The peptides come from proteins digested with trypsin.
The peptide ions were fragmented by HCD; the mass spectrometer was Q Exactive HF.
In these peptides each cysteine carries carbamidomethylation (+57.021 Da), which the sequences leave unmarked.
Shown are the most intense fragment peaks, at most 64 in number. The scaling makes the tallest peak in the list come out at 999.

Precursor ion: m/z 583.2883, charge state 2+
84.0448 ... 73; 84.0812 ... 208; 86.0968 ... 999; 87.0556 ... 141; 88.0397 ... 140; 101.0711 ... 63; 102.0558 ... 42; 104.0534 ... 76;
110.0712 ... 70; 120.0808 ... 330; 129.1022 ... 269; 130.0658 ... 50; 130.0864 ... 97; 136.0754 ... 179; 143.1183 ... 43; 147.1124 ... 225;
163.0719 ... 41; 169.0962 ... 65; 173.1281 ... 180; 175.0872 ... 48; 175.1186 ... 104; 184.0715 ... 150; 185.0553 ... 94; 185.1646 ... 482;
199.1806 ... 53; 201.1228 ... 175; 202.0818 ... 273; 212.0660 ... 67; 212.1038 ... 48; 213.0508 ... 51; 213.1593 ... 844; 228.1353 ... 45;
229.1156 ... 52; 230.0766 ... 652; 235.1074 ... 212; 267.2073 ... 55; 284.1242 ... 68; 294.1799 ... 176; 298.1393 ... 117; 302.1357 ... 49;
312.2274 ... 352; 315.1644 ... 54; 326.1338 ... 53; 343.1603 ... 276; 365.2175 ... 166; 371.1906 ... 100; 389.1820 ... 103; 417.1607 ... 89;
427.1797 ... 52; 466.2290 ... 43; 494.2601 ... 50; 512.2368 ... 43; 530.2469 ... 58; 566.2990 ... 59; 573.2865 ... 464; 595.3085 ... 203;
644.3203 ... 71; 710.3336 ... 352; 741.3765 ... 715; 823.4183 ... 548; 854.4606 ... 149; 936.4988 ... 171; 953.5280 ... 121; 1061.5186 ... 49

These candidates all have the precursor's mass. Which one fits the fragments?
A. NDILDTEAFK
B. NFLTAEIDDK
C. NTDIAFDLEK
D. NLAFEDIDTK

A
How many b and y ions does each candidate match? 10 for A, 1 for B, 1 for C and 2 for D.

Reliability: 0.99
Annotation:
86.0968: imm. L/I
230.0766: b2
823.4183: y7
710.3336: y6
120.0808: imm. F
343.1603: b3
202.0818: a2
129.1022: y1-H2O
147.1124: y1
84.0812: imm. K-NH3
595.3085: y5
294.1799: y2
201.1228: int. DI-CO
936.4988: y8
365.2175: y3
87.0556: a1
88.0397: imm. D
130.0864: y1-NH3
417.1607: int. DTEA
84.0448: imm. E-H2O
284.1242: int. TEA-H2O
212.0660: b2-H2O
315.1644: a3
326.1338: b3-NH3
229.1156: int. DI
213.0508: b2-NH3
494.2601: y4
302.1357: int. TEA
102.0558: imm. E